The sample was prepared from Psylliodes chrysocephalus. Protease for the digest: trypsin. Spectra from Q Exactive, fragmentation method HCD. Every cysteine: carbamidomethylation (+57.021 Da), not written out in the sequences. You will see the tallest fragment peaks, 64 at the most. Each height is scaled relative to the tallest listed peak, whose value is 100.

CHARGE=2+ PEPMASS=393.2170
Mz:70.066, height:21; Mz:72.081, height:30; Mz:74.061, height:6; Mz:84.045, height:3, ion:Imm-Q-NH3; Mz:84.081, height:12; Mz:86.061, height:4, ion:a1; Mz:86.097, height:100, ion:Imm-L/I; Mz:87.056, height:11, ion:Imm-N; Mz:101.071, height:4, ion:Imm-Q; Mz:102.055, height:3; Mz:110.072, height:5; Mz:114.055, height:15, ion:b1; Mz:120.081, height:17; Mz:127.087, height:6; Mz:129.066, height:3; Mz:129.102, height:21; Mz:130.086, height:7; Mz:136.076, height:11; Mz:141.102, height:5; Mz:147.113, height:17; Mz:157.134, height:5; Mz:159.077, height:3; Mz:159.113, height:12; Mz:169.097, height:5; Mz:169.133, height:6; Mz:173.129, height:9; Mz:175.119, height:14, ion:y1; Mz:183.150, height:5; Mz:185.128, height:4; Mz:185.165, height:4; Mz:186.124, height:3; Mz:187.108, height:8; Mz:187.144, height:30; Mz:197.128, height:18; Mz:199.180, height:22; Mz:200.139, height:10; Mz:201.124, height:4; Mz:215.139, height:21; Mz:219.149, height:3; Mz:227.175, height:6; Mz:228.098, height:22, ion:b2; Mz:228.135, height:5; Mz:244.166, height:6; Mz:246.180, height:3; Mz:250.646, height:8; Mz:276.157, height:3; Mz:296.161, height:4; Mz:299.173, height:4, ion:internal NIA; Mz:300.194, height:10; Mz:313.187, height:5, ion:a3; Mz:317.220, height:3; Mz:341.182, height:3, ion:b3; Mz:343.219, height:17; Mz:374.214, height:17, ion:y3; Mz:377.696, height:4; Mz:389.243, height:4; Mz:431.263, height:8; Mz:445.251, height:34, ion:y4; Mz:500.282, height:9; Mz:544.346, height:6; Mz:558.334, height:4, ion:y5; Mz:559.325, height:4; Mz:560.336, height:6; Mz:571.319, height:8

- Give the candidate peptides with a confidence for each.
  [+42.0106]-ANIAAQR (99%)

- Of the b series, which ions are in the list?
  b1, b2 and b3.

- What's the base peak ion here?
  Peak at m/z 86.097, assigned Imm-L/I: the immonium ion of leucine or isoleucine.